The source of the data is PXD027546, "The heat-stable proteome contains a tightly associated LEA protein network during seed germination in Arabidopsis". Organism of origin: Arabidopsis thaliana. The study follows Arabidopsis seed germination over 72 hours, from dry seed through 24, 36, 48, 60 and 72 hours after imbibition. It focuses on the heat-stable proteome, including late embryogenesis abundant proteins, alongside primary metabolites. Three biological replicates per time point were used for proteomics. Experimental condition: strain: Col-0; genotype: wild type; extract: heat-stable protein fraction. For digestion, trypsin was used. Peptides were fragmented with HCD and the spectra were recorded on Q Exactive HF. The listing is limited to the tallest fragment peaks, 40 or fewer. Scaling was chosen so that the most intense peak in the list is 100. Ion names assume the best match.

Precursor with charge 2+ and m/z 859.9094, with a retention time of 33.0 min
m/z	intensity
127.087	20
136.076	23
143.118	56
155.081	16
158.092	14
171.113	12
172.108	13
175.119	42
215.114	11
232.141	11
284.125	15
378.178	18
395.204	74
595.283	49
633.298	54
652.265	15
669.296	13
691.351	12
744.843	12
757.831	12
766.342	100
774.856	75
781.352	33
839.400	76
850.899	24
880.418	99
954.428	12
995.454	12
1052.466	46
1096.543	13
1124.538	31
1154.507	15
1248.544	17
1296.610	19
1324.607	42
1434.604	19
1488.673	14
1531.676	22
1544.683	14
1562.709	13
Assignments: y1 +R = 175.119, y2 +G = 232.141, y3 +Y = 395.204, y5 +AE = 595.283, y7 +GE = 781.352, y8 +V = 880.418, y9 +D = 995.454, y10 +G = 1052.466, y12(2+) +GR = 633.298, y15(2+) +PGE = 774.856, b2 +GI = 171.113, b9 = 839.400, b12 +VGE = 1124.538, b14 +AE = 1324.607, b16 +YG = 1544.683, y1-NH3 = 158.092, y2-NH3 = 215.114, y3-NH3 = 378.178, y15-NH3 = 1531.676, y15-NH3(2+) = 766.342, a2 = 143.118, a12 = 1096.543, precursor-H2O(2+) = 850.899, int PG-CO = 127.087, int PG = 155.081, int PGE = 284.125, Imm-Y = 136.076
Leading candidate: GIPGEGRGDVGEAEYGR - 99%
Error: +1.3 ppm | Explained intensity: 84% | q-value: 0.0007 | Residues the ladder does not order: G1-I2, P3-E5, G6-R7, G11-E12, A13-E14